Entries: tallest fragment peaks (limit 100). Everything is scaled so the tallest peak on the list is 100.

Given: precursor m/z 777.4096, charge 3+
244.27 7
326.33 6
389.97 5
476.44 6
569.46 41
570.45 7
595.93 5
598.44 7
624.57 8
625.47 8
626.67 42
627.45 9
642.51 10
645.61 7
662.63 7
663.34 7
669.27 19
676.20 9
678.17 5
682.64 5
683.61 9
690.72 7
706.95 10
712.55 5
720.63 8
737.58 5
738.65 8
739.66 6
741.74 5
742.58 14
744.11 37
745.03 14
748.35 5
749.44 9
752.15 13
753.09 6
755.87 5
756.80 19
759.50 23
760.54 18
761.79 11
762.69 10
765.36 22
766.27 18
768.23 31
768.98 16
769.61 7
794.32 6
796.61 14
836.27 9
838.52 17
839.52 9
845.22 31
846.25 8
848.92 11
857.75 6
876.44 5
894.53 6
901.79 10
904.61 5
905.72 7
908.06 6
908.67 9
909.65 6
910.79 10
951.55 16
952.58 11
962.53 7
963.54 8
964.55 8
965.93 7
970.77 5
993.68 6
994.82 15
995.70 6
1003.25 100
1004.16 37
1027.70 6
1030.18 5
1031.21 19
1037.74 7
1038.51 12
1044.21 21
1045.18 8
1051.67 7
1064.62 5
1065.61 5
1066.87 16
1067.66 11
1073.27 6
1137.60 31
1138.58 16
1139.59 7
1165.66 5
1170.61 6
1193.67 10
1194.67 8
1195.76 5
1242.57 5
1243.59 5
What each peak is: 244.27 y2, 569.46 y10^2, 598.44 y5, 642.51 b7, 744.11 y21^3, 768.23 b15^2, 796.61 y7 or y14^2, 838.52 b9, 839.52 b9 isotope, 845.22 y15^2, 894.53 y8-NH3, 901.79 y16^2, 951.55 b10, 952.58 b10 isotope, 994.82 y18^2, 1038.51 y19^2, 1044.21 b20^2, 1064.62 b11, 1066.87 y20^2, 1137.60 y10, 1138.58 y10 isotope, 1193.67 b12, 1194.67 b12 isotope
Leading candidate: TPGSGEIPVILEPEDPTPKEPK (near certain)
Modified residues: none | Molecular formula: C104H168N24O36 | Monoisotopic mass: 2329.2053 Da | Explained intensity: 32% | Bond coverage: 13 of 21 | Order taken from the database: G5-E6, P8-V9, P13-D15, P16-T17, P18-E20, P21-K22

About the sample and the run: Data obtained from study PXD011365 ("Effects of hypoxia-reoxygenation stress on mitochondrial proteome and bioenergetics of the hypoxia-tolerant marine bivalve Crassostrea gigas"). Organism(s): Magallana gigas. Proteins were proteolysed with trypsin. Expect fragment mass errors of up to 0.5 m/z.